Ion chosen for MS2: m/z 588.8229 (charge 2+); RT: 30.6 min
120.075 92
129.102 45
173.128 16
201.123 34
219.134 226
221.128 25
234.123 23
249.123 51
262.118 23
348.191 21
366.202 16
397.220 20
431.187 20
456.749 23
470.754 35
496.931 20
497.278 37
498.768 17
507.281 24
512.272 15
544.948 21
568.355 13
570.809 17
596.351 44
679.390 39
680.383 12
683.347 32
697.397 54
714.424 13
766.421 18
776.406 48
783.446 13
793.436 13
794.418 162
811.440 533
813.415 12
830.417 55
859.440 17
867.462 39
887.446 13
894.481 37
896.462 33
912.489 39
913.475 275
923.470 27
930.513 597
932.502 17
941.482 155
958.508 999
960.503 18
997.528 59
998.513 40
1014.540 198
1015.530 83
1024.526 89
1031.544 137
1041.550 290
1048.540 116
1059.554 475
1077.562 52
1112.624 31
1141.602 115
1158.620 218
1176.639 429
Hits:
* KPRDVTNFTV: secure
Error: +1.2 ppm | Intensity explained: 69% | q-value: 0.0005 | Protein's organism: Homo sapiens | Neutral mass: 1175.631 Da | Stretches of unproven order: P2-D4
Ion assignments: 201.123 y2-H2O, 219.134 y2, 221.128 int. FT-CO, 234.123 int. NF-CO, 249.123 int. FT, 262.118 int. NF, 348.191 y3-H2O, 366.202 y3, 397.220 b7-H2O++, 470.754 b8-H2O++, 497.278 b4, 568.355 a5, 596.351 b5, 679.390 b6-H2O, 683.347 int. PRDVTN, 697.397 b6, 783.446 a7, 793.436 b7-H2O, 794.418 b7-NH3, 811.440 b7, 930.513 a8, 941.482 b8-NH3, 958.508 b8, 1041.550 b9-H2O, 1048.540 y9, 1059.554 b9, 1176.639 prec

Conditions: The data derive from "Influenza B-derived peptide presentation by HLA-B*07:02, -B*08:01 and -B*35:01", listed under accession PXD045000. In terms of species, the sample is from Homo sapiens. Sample details: strain: C1R.B*07:02; material: B-lymphoblastoid cells; genotype: transfected with HLA-B*07:02; treatment: uninfected; extract: HLA class I peptides immunopurified with W6/32 antibody; fraction: pool 5. Digestion enzyme: none used. Instrument: Q Exactive.